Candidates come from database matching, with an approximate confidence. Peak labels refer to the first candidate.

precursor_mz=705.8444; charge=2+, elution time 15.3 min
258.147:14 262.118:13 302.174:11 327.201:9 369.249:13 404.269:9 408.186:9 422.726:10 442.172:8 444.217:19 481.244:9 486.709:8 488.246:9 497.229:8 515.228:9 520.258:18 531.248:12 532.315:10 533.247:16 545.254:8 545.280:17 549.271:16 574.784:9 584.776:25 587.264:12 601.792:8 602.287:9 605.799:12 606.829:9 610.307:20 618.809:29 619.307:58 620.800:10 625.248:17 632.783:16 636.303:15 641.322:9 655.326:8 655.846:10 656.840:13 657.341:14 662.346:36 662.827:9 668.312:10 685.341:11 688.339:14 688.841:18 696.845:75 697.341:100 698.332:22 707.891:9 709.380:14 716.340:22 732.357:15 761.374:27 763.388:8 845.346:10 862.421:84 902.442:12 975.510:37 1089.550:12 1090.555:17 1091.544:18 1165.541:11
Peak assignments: y2-NH3 (258.147) | int(FN) (262.118) | b5-H2O (531.248) | y4 (532.315) | y9²⁺ (545.280) | b5 (549.271) | y10-NH3²⁺ (610.307) | y10²⁺ (618.809) | b11²⁺ (632.783) | p-H2O²⁺ (696.845) | p-NH3²⁺ (697.341) | y6 (761.374) | y7 (862.421) | y8 (975.510) | y9 (1089.550)
Interpretation: SSFNLTNDEKQK
Confidence: 99%
Competing matches: none
Chemical formula: C59H95N17O23 | Measured neutral mass: 1409.674 Da | Residues whose order the peaks leave open: N7-D8, E9-Q11

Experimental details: Organism of origin: Flavobacterium sp. F52. Conditions of this sample: strain: DSM2064 (UW101); material: whole cells; medium: minimal A medium with xyloglucan. Proteolysis: trypsin. Run on Orbitrap Fusion.